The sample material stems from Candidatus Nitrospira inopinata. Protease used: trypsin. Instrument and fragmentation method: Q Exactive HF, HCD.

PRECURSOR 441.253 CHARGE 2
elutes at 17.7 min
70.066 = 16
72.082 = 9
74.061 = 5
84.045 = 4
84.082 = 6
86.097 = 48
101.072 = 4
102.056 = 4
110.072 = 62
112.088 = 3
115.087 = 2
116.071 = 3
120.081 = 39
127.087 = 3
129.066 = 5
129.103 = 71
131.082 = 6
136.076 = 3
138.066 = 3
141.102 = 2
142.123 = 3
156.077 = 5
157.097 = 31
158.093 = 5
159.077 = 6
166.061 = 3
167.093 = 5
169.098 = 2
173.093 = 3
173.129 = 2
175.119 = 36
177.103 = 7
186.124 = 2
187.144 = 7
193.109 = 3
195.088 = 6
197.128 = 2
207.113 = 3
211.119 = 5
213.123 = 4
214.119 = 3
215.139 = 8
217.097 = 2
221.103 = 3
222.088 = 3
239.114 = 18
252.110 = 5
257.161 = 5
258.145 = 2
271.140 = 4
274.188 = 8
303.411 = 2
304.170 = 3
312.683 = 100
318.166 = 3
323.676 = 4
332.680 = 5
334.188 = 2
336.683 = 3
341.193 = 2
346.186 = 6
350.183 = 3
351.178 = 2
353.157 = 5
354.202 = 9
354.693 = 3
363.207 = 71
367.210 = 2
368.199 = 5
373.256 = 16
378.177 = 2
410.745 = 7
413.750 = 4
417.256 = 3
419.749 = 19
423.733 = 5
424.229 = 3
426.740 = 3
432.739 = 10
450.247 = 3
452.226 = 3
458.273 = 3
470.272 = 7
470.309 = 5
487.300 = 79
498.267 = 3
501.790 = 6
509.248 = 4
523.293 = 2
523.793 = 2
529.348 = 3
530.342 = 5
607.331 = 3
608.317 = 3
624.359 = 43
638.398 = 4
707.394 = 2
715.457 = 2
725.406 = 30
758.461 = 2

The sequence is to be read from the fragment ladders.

From precursor m/z 441.253 and charge 2+, the neutral mass comes to 880.491 Da.

y series, C-terminal end first, starting from the mass of water plus a proton (19.018):
y1 175.119: +156.101 = R
y2 274.188: +99.069 = V
y3 373.256: +99.068 = V
y4 487.300: +114.044 = N
y5 624.359: +137.059 = H
y6 725.406: +101.047 = T
The whole peptide (MH+) lies 156.09 above the last y ion, matching tentatively R, or G + V, order unknown

b series, N-terminal residue first, counted from a proton (1.007):
b? 157.097: +156.090 = tentatively R, or G + V, order unknown
b? 258.145: +101.048 = T
b? 509.248: +251.103 = tentatively H + N, order unknown
b? 608.317: +99.069 = V
From the final b ion to the whole peptide (MH+ minus water): 255.17 = tentatively R + V, order unknown

Result: <156.090>THNVVR, incomplete where a mass is shown.

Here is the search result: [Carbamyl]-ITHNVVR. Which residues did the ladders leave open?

[Carbamyl]-I weighs 156.090, for the gap of 156.090.
The whole peptide comes to 880.488 Da, against 880.491 measured.

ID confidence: 0.85
Fragment matches: 312.683 y(5)(2+), 487.300 y(4), 363.207 y(6)(2+), 129.103 a(1), 110.072 imm. H, 86.097 imm. L/I, 624.359 y(5), 175.119 y(1), 157.097 b(1), 725.406 y(6), 239.114 internal TH, 373.256 y(3), 432.739 parent-17(2+), 72.082 imm. V, 274.188 y(2), 470.272 y(4)-17, 353.157 internal THN, 74.061 imm. T, 252.110 internal HN, 257.161 y(2)-17, 158.093 y(1)-17, 211.119 internal TH-28, 509.248 b(4), 112.088 imm. R-17, 221.103 internal TH-18, 214.119 internal NV, 452.226 internal THNV, 607.331 y(5)-17, 608.317 b(5), 304.170 y(5)-17(2+), 450.247 internal HNVV, 354.693 y(6)-17(2+), 351.178 internal HNV, 367.210 a(3), 258.145 b(2), 186.124 internal NV-28